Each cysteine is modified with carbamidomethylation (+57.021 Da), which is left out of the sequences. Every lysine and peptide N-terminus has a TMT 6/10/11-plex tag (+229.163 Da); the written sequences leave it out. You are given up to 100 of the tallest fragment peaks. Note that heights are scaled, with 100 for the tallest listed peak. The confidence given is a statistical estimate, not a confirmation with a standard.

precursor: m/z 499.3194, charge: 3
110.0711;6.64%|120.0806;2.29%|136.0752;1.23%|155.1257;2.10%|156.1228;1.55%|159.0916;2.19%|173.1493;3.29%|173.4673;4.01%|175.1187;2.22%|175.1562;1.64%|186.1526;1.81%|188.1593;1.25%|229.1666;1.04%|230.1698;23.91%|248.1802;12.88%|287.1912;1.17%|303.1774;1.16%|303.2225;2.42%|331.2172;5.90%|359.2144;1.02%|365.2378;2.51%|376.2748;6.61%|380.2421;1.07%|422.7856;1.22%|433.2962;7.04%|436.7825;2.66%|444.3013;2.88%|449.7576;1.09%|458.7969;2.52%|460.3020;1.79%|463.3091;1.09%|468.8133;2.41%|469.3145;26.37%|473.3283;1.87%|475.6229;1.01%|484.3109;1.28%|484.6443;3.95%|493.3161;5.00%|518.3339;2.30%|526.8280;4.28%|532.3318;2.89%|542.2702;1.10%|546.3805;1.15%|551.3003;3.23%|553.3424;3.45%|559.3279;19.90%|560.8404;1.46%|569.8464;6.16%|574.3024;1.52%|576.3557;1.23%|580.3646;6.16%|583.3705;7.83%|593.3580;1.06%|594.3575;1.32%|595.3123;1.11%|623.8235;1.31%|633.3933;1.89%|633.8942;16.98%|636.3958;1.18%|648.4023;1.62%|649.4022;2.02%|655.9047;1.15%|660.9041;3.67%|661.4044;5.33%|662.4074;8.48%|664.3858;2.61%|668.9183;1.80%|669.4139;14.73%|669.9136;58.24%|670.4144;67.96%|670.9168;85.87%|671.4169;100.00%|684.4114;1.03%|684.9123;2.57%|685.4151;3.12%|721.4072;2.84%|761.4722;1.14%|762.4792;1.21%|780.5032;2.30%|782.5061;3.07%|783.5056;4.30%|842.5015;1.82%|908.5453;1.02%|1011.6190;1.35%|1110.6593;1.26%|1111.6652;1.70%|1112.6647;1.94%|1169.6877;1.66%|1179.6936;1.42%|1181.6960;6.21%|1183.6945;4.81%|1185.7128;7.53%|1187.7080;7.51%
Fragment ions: y1+ +K at 376.2748, y2+ +G at 433.2962, y3+ +F at 580.3646, y4++ +K at 469.3145, y5++ +D at 526.8280, y6++ +L at 583.3705, b1+ +T at 331.2172, b2+ +L at 444.3013, b3+ +D at 559.3279, b4++ +K at 458.7969, b5++ +F at 532.3318, b6++ +G at 560.8404, a1+ at 303.2225, parent-H2O+++ at 493.3161, Imm-F at 120.0806, tag ion at 230.1698
Peptide: TLDKFGK, 0.99
Modified residues: only the fixed ones; Precursor mass error: -1.0 ppm; Bond coverage: 6 of 6; Source protein: Nucleolar protein 56 (CTHT_0018510, G0S2U4); Position in protein: 40-46; Measured neutral mass: 1494.936 Da; Order not shown by the fragments: none

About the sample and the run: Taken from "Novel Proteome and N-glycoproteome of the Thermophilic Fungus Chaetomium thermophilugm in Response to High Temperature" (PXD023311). Species sampled: Thermochaetoides thermophila. Conditions of this sample: strain: CGMCC 3.17990; material: mycelium; medium: CCM medium; time: 3 days growth; temperature: 30, 50 and 55 °C mixed in one TMT set; fraction: 3. The enzyme used for digestion was trypsin. Instrument and fragmentation method: Q Exactive Plus, HCD.